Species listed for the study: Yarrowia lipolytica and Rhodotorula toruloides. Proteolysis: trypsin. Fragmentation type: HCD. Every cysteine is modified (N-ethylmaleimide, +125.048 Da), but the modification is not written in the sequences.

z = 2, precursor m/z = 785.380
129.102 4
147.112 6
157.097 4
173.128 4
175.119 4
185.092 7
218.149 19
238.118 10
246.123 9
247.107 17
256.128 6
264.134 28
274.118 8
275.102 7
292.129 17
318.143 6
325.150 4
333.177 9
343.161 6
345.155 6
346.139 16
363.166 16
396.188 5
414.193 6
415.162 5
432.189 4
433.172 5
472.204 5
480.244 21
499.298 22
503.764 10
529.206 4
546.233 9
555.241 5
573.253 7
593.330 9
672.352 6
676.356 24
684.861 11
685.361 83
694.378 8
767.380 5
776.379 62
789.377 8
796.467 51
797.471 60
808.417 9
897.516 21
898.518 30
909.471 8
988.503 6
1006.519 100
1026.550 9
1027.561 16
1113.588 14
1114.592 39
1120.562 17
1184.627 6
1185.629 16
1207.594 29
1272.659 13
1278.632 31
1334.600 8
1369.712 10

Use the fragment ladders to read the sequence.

Precursor m/z = 785.380, charge = 2+, neutral mass = 1568.745 Da.

y ladder, read from the C-terminal end, beginning with water plus a proton (19.018):
y1 147.112: +128.094 = K
y2 218.149: +71.037 = A
y3 333.177: +115.028 = D
y4 480.244: +147.067 = F
y5 593.330: +113.086 = L/I
y6 694.378: +101.048 = T
y7 808.417: +114.039 = N
y8 909.471: +101.054 = T
y9 1006.519: +97.048 = P
y10 1120.562: +114.043 = N
y11 1207.594: +87.032 = S
y12 1278.632: +71.038 = A
The gap from the last y ion to the whole peptide (MH+) is 291.12, which corresponds to a gap, perhaps Q + Y

Series: b; read from: N-terminus; start: a proton (1.007):
b2 292.129: +291.122 = a gap, perhaps Q + Y
b3 363.166: +71.037 = A

These steps get as far as [gap 291.122]ASNPTNTLFDAK, leaving the gaps open. Read L as L or I.

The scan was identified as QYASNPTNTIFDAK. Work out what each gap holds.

The gap of 291.122 is QY, calculated 291.122.
Total: 1568.747 Da calculated, 1568.745 Da from the precursor.

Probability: 0.99
Explained peaks: 129.102 -> y1-H2O | 147.112 -> y1 | 218.149 -> y2 | 264.134 -> a2 | 274.118 -> b2-H2O | 275.102 -> b2-NH3 | 292.129 -> b2 | 333.177 -> y3 | 345.155 -> b3-H2O | 346.139 -> b3-NH3 | 363.166 -> b3 | 432.189 -> b4-H2O | 433.172 -> b4-NH3 | 480.244 -> y4 | 503.764 -> y9^2+ | 546.233 -> b5-H2O | 593.330 -> y5 | 694.378 -> y6 | 776.379 -> precursor-H2O^2+ | 808.417 -> y7 | 909.471 -> y8 | 988.503 -> y9-H2O | 1006.519 -> y9 | 1120.562 -> y10 | 1207.594 -> y11 | 1278.632 -> y12 | 1334.600 -> b12-H2O